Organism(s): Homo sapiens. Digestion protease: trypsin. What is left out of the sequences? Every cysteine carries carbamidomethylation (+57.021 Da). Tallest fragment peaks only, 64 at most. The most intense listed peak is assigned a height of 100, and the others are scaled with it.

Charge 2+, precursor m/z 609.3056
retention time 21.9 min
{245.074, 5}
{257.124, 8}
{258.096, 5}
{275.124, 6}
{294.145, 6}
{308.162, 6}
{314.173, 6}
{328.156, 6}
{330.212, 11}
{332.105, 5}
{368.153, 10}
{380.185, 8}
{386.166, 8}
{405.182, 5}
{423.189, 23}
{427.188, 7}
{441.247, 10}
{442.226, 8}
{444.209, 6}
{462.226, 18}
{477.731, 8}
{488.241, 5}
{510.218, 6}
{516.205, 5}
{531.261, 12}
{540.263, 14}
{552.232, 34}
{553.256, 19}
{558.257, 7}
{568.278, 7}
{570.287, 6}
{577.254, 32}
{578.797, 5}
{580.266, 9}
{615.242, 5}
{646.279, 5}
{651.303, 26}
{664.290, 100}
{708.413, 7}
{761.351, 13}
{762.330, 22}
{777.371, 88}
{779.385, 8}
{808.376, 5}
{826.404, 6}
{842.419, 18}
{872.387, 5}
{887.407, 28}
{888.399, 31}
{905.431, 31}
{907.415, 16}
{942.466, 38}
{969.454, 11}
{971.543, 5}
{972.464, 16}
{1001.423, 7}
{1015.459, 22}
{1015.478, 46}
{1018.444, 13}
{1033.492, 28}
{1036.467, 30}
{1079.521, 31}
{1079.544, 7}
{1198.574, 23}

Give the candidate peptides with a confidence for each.
LAQQISDEASR (confident)

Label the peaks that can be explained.
ion	m/z
internal-QQ	257.124
y7-H2O++	380.185
b4	441.247
y8-H2O++	444.209
y4	462.226
y5	577.254
y6-H2O	646.279
y6	664.290
y7	777.371
y8-H2O	887.407
y8-NH3	888.399
y8	905.431
y9-H2O	1015.478
y9	1033.492